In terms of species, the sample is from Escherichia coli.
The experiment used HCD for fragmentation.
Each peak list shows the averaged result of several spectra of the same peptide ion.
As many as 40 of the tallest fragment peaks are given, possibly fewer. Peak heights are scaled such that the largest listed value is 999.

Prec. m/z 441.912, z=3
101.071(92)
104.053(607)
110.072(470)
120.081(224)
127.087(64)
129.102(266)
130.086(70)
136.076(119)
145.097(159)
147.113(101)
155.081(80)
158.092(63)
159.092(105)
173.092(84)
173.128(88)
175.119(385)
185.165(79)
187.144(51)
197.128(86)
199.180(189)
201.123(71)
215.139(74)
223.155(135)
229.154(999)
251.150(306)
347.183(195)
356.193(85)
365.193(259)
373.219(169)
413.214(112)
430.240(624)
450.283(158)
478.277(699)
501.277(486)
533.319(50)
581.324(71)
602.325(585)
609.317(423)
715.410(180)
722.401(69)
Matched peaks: 104.053: immonium M; 110.072: immonium H; 127.087: internal GP-CO; 145.097: internal TA-CO; 155.081: internal GP; 158.092: y1-NH3; 173.092: internal TA; 175.119: y1; 187.144: internal IT-CO; 197.128: internal IT-H2O; 215.139: internal IT; 223.155: a2; 251.150: b2; 347.183: b3-H2O; 356.193: y3-NH3; 365.193: b3; 373.219: y3; 413.214: y4-NH3; 430.240: y4; 450.283: a4; 478.277: b4; 501.277: y5; 581.324: a5; 602.325: y6; 609.317: b5; 715.410: y7; 722.401: b6
Candidate: HLNIMITAGPTR (prob. 0.99)
PTMs: none
Chemical formula: C57H98N18O16S
Theoretical neutral mass: 1322.7129 Da
Protein: Coenzyme A biosynthesis bifunctional protein CoaBC (coaBC, P0ABQ0)
Location: 188-199
Organism: Escherichia coli